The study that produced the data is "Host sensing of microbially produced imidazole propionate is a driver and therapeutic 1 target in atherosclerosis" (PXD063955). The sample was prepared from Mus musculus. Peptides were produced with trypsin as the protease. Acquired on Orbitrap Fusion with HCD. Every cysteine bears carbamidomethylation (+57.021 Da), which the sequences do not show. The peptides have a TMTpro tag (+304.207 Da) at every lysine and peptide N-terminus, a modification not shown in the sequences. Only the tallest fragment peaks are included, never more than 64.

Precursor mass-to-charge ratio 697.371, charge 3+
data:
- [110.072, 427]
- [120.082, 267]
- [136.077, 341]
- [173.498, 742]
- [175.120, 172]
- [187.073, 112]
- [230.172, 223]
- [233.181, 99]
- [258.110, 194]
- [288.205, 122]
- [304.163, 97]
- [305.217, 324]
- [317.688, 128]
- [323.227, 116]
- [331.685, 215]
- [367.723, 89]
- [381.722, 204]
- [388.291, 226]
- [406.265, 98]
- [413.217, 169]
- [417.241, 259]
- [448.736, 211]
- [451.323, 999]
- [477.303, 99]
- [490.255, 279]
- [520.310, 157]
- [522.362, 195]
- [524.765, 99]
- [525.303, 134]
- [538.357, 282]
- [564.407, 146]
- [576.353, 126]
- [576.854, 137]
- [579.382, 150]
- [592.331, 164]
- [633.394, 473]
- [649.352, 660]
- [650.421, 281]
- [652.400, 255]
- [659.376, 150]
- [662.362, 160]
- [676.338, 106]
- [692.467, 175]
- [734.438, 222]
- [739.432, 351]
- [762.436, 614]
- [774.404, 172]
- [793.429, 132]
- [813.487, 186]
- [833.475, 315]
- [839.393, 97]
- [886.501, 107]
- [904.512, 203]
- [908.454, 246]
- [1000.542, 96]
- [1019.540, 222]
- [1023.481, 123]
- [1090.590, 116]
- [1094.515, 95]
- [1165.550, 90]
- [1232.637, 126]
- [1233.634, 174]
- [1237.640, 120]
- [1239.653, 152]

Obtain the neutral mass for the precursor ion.
2089.091 Da, the result of (m/z minus 1.00728) times 3.

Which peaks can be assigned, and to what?
451.323: y1, 538.357: y2, 652.400: y3, 739.432: y4, 886.501: y5, 1000.542: y6, 406.265: b1, 477.303: b2, 592.331: b3, 649.352: b4, 762.436: b5, 833.475: b6, 904.512: b7, 1019.540: b8, 734.438: a5, 258.110: int. AAD, 120.082: imm F, 305.217: tag ion

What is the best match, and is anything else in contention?
TAN(+0.98)GLAADANFSNSK
Est. probability: 99%
Not ruled out: none

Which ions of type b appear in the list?
b1, b2, b3, b4, b5, b6, b7 and b8.